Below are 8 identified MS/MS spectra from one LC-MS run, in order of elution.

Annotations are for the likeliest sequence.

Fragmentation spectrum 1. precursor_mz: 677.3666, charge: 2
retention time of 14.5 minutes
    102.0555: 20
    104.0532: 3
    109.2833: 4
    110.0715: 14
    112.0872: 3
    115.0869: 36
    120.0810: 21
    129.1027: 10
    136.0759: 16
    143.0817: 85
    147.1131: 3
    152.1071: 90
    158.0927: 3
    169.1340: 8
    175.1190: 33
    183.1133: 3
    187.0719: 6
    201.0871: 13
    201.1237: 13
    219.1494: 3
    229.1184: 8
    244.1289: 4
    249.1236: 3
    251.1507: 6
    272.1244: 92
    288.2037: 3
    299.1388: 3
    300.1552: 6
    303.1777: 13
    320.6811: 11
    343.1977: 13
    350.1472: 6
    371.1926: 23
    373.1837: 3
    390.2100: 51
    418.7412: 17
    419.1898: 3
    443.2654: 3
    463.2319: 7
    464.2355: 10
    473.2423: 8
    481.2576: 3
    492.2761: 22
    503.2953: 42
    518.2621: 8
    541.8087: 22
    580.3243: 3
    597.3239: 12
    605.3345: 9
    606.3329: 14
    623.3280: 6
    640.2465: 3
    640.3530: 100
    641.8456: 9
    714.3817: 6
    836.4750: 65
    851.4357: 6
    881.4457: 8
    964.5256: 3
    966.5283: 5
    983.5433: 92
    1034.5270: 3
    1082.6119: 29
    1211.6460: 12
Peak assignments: 102.0555 immonium E, 110.0715 immonium H, 112.0872 immonium R-NH3, 115.0869 a_2+, 120.0810 immonium F, 143.0817 b_2+, 158.0927 y_1-NH3+, 175.1190 y_1+, 183.1133 int LS-H2O, 201.0871 int AE, 201.1237 int LS, 229.1184 int EV, 244.1289 a_3+, 251.1507 int HL, 272.1244 b_3+, 300.1552 int AEV, 303.1777 y_2+, 320.6811 y_5++, 343.1977 a_4+, 371.1926 b_4+, 373.1837 y_3-NH3+, 390.2100 y_3+, 418.7412 y_6++, 443.2654 int VFK[+68.0262], 481.2576 int FK[+68.0262]H, 492.2761 y_7++, 503.2953 y_4+, 518.2621 b_5+, 541.8087 y_8++, 580.3243 int VFK[+68.0262]H, 597.3239 y_9-H2O++, 606.3329 y_9++, 623.3280 y_5-NH3+, 640.3530 y_5+, 641.8456 y_10++, 714.3817 b_6+, 836.4750 y_6+, 851.4357 b_7+, 964.5256 b_8+, 983.5433 y_7+, 1034.5270 b_9-NH3+, 1082.6119 y_8+, 1211.6460 y_9+
Peptide matches:
1. AAEVFK[+68.0262]HLSQR (99%)

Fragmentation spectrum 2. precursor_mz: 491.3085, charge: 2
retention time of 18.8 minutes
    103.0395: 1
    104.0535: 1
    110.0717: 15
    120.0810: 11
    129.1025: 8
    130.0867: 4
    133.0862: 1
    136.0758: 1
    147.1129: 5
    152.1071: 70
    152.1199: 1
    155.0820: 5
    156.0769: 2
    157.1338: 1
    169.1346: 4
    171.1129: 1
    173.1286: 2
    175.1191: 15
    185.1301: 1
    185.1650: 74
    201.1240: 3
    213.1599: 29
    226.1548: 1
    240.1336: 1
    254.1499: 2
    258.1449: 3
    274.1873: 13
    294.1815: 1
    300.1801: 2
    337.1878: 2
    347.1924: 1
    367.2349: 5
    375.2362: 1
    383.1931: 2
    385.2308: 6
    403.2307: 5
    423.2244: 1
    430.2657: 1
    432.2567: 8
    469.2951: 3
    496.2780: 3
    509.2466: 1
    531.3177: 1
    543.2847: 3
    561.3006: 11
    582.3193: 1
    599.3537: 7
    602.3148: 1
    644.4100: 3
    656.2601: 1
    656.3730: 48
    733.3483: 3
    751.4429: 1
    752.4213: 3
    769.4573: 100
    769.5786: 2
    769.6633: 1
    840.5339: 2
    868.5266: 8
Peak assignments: 171.1129 int LG, 175.1191 y_1+, 185.1650 a_2+, 213.1599 b_2+, 226.1548 int GK[+68.0262]-CO, 254.1499 int GK[+68.0262], 274.1873 y_2+, 300.1801 y_4++, 367.2349 int LGK[+68.0262], 383.1931 int GK[+68.0262]E, 385.2308 y_6++, 403.2307 y_3+, 496.2780 int LGK[+68.0262]E, 582.3193 y_4-NH3+, 599.3537 y_4+, 656.3730 y_5+, 751.4429 y_6-H2O+, 769.4573 y_6+, 868.5266 y_7+
Peptide matches:
1. LVLGK[+68.0262]EVR (99%)

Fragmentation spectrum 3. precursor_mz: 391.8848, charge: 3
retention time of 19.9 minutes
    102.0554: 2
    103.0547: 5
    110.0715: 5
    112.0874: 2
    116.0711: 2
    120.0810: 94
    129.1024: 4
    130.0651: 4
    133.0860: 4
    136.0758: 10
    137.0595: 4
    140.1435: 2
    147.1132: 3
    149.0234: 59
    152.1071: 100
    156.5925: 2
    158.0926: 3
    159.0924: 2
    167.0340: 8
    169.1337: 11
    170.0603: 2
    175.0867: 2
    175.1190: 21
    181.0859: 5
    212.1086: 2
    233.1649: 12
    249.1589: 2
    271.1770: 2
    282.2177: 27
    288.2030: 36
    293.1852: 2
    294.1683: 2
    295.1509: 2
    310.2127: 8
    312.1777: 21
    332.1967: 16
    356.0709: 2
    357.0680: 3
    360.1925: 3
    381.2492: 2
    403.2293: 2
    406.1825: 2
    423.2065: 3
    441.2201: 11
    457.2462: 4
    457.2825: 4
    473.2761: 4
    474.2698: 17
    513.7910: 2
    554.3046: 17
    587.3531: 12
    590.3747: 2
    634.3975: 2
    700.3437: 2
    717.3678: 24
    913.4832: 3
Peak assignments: 102.0554 immonium E, 110.0715 immonium H, 112.0874 immonium R-NH3, 120.0810 immonium F, 136.0758 immonium Y, 156.5925 y_2++, 158.0926 y_1-NH3+, 175.1190 y_1+, 212.1086 y_3-H2O++, 233.1649 a_2+, 294.1683 y_2-H2O+, 295.1509 y_2-NH3+, 312.1777 y_2+, 423.2065 y_3-H2O+, 441.2201 y_3+, 457.2462 y_6++, 457.2825 b_3+, 473.2761 int LK[+68.0262]Y, 513.7910 y_7++, 554.3046 y_4+, 700.3437 y_5-NH3+, 717.3678 y_5+, 913.4832 y_6+
Peptide matches:
1. FLK[+68.0262]YLEHR (99%)

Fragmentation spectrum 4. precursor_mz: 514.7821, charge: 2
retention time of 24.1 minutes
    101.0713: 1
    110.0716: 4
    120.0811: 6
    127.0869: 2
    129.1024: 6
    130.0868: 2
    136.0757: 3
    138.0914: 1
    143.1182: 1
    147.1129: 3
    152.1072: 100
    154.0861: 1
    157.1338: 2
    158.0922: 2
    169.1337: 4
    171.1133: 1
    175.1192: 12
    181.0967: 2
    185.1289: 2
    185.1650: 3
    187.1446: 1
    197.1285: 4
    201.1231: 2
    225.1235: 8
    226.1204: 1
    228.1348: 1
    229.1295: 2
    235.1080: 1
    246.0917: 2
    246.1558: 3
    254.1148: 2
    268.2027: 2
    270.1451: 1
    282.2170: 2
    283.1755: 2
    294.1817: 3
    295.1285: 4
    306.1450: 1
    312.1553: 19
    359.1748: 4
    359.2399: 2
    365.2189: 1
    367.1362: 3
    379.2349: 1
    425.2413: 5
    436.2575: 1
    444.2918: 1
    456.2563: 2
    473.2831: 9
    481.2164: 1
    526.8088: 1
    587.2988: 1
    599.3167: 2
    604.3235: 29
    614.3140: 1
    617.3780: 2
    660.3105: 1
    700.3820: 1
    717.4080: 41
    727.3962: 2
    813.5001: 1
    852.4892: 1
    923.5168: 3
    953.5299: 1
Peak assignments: 158.0922 y_1-NH3+, 175.1192 y_1+, 229.1295 y_2-NH3+, 246.1558 y_2+, 295.1285 b_2-NH3+, 312.1553 b_2+, 359.1748 int LMN, 359.2399 y_3+, 425.2413 b_3+, 456.2563 y_4-NH3+, 473.2831 y_4+, 587.2988 y_5-NH3+, 604.3235 y_5+, 700.3820 y_6-NH3+, 717.4080 y_6+
Peptide matches:
1. DK[+68.0262]LMNLAR (99%)

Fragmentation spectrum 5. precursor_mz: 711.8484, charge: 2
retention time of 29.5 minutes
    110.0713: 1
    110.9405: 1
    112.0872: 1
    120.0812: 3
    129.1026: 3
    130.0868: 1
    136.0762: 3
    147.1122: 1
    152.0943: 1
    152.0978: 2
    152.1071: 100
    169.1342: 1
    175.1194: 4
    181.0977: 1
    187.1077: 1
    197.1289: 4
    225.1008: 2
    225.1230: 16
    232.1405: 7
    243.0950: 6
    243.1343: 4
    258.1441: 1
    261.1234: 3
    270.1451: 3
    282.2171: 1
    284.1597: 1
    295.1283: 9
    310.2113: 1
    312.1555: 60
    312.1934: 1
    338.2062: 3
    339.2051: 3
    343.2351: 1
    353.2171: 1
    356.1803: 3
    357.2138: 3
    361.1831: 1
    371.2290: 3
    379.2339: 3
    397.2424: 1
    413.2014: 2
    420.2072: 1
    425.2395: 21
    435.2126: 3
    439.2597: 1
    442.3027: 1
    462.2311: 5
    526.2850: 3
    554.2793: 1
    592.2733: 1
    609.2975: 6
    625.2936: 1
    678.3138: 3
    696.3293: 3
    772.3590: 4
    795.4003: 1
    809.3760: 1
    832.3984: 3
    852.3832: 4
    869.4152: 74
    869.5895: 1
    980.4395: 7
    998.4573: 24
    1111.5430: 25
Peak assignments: 112.0872 immonium R-NH3, 120.0812 immonium F, 136.0762 immonium Y, 175.1194 y_1+, 225.1230 int LE-H2O, 232.1405 y_2+, 243.1343 int LE, 261.1234 int PY, 282.2171 int K[+68.0262]L-CO, 284.1597 a_2+, 295.1283 b_2-NH3+, 310.2113 int K[+68.0262]L, 312.1555 b_2+, 361.1831 y_3+, 397.2424 a_3+, 425.2395 b_3+, 435.2126 y_7++, 462.2311 y_4+, 526.2850 a_4+, 554.2793 b_4+, 592.2733 y_5-NH3+, 609.2975 y_5+, 772.3590 y_6+, 852.3832 y_7-NH3+, 869.4152 y_7+, 980.4395 y_8-H2O+, 998.4573 y_8+, 1111.5430 y_9+
Peptide matches:
1. DK[+68.0262]LEPYFTEGR (99%)

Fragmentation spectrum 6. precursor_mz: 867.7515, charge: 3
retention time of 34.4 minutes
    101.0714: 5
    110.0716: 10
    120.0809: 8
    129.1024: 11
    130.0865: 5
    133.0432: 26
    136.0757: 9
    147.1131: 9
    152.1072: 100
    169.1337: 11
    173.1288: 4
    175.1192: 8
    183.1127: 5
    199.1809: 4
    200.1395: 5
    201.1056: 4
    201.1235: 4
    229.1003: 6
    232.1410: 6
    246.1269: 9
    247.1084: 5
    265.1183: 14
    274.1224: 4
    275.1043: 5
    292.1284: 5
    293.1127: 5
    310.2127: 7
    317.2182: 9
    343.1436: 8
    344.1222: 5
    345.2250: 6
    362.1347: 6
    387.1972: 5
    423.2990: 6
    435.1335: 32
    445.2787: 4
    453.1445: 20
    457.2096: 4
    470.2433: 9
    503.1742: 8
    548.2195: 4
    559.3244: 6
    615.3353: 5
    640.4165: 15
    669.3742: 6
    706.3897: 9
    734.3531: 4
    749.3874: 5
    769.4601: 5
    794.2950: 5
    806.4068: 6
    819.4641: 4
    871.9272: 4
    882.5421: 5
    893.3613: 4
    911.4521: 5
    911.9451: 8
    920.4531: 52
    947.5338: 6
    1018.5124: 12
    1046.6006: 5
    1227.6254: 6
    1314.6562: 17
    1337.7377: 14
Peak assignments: 101.0714 immonium Q, 110.0716 immonium H, 120.0809 immonium F, 129.1024 y_1-H2O+, 130.0865 y_1-NH3+, 133.0432 immonium C(cam), 136.0757 immonium Y, 147.1131 y_1+, 201.1056 int PM-CO, 229.1003 int PM, 246.1269 int C[+57.0215]I-CO, 265.1183 a_2+, 274.1224 int C[+57.0215]I, 275.1043 b_2-H2O+, 293.1127 b_2+, 310.2127 int IK[+68.0262], 317.2182 y_3+, 343.1436 int PMN, 435.1335 b_3-H2O+, 445.2787 y_4+, 453.1445 b_3+, 470.2433 int C[+57.0215]IK[+68.0262], 503.1742 int PMNC[+57.0215], 548.2195 b_4-H2O+, 559.3244 y_5+, 669.3742 y_12++, 706.3897 y_6+, 749.3874 y_13++, 806.4068 y_14++, 871.9272 y_15++, 911.9451 y_16-NH3++, 920.4531 y_16++, 947.5338 y_8+, 1018.5124 y_17++, 1046.6006 y_9+, 1337.7377 y_12+
Peptide matches:
1. EYC[+57.0215]IK[+68.0262]PMNC[+57.0215]PGHVQIFNQGLK (99%)

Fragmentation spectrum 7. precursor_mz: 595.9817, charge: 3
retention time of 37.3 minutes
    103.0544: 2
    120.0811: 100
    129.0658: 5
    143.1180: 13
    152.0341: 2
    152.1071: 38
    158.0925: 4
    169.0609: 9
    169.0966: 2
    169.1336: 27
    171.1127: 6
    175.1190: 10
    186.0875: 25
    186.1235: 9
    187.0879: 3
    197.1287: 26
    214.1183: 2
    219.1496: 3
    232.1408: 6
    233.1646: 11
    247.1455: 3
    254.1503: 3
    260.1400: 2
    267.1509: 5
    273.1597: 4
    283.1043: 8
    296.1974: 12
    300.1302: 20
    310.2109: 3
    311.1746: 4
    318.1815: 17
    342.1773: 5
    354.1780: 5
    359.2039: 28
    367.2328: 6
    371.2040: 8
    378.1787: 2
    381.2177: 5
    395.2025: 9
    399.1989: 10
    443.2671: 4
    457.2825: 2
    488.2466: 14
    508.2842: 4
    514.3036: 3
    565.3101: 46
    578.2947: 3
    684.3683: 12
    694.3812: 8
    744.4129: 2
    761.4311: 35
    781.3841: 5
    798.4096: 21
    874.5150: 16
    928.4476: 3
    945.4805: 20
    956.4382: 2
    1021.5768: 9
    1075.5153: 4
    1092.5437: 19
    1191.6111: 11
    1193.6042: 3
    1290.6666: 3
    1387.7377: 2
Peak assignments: 120.0811 immonium F, 158.0925 a_2+, 169.0609 b_2-NH3+, 169.1336 int VP-CO, 175.1190 y_1+, 186.0875 b_2+, 186.1235 int NV-CO, 197.1287 int VP, 214.1183 int NV, 219.1496 int VF-CO, 247.1455 int VF, 283.1043 b_3-NH3+, 296.1974 int VPV, 300.1302 b_3+, 342.1773 y_3-NH3+, 359.2039 y_3+, 371.2040 a_4+, 399.1989 b_4+, 443.2671 int PVVF, 488.2466 y_4+, 578.2947 b_6-NH3+, 684.3683 y_5+, 781.3841 y_6-NH3+, 798.4096 y_6+, 928.4476 y_7-NH3+, 945.4805 y_7+, 1075.5153 y_8-NH3+, 1092.5437 y_8+, 1191.6111 y_9+, 1387.7377 y_11+
Peptide matches:
1. GQNVPVVFFNK[+68.0262]EPSR (99%)

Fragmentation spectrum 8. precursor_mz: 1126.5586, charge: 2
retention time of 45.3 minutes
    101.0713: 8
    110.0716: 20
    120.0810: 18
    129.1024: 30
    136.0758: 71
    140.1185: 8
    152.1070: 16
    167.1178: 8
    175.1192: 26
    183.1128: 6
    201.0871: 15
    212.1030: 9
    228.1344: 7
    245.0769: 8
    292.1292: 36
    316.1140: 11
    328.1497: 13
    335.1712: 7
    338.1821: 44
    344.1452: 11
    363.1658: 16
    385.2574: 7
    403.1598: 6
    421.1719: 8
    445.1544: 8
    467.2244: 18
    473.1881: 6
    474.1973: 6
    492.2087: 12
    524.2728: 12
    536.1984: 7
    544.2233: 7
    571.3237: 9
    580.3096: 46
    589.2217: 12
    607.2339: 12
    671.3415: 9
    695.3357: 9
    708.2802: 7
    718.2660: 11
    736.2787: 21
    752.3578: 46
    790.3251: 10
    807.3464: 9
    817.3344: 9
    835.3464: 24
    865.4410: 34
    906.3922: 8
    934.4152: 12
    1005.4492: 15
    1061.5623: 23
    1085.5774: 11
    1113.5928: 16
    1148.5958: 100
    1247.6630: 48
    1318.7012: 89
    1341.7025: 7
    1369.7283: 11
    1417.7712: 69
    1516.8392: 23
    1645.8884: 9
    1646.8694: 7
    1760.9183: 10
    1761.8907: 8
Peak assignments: 101.0713 a_2+, 136.0758 immonium Y, 175.1192 y_1+, 201.0871 int AE, 245.0769 int ED, 292.1292 b_3+, 316.1140 int AED, 335.1712 a_4+, 338.1821 y_2+, 344.1452 int DEV, 363.1658 b_4+, 421.1719 int GYAE, 445.1544 int AEDE, 467.2244 y_3+, 473.1881 int EDEV, 474.1973 b_5-H2O+, 492.2087 b_5+, 580.3096 y_4+, 589.2217 b_6-H2O+, 607.2339 b_6+, 695.3357 y_5+, 708.2802 a_7+, 718.2660 b_7-H2O+, 736.2787 b_7+, 752.3578 y_6+, 807.3464 a_8+, 817.3344 b_8-H2O+, 835.3464 b_8+, 865.4410 y_7+, 934.4152 b_9+, 1005.4492 b_10+, 1061.5623 y_8+, 1148.5958 y_9+, 1247.6630 y_10+, 1318.7012 y_11+, 1417.7712 y_12+, 1516.8392 y_13+, 1645.8884 y_14+, 1760.9183 y_15+
Peptide matches:
1. AGYAEDEVVAVSK[+68.0262]LGDIEYR (99%)

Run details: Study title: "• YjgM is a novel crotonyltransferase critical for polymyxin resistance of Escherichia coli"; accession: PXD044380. Species of origin: Escherichia coli. The study asks whether lysine crotonylation occurs in Escherichia coli and how the crotonyltransferase YjgM affects polymyxin resistance through crotonylation of PmrA. Crotonylated peptides were enriched from whole-cell protein digests and analysed by LC-MS/MS. Only one wild-type run is deposited here. Whole-cell protein digested with trypsin; crotonyl-lysine peptides enriched with anti-crotonyl resin; nanoLC on a 15 cm C18 column with a 40 min gradient; NSI Q Exactive Plus MS/MS. Sample conditions: material: whole-cell protein; genotype: wild type; extract: crotonyl-lysine peptide enrichment. Proteins were cut into peptides with trypsin. The peptide ions were fragmented by HCD.